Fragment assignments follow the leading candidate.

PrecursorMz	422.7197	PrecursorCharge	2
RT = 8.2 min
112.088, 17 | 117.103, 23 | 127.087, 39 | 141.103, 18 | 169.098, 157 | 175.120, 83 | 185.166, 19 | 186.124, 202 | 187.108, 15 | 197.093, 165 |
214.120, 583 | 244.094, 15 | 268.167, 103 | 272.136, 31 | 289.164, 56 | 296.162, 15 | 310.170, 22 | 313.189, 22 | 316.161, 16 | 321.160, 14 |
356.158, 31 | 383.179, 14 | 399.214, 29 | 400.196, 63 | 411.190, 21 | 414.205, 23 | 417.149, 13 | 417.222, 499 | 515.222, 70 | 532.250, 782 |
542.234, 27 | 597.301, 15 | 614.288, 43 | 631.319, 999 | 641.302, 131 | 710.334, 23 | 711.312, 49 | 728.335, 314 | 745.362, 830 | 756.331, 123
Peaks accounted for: y1 = 175.120; y2 = 289.164; y3 = 417.222; y4 = 532.250; y5 = 631.319; y5++ = 316.161; y6 = 745.362; b2 = 214.120; b3 = 313.189; y2-NH3 = 272.136; y3-H2O = 399.214; y3-NH3 = 400.196; y4-NH3 = 515.222; y5-NH3 = 614.288; y6-NH3 = 728.335; b2-NH3 = 197.093; b3-NH3 = 296.162; b4-NH3 = 411.190; a2 = 186.124; precursor-NH3++ = 414.205; DQ internal = 244.094; imm R-NH3 = 112.088
Proposed sequence: VNVDQNR
Certainty: confident
Mods: none
Molecular formula: C33H57N13O13
Measured neutral mass: 843.425 Da
Residues whose order the peaks leave open: none

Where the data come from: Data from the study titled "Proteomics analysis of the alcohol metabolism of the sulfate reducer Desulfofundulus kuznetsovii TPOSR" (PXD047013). The sample was prepared from Desulfofundulus sp. TPOSR. Cleavage enzyme: trypsin. Instrument: Orbitrap Exploris 480 (fragmentation by HCD).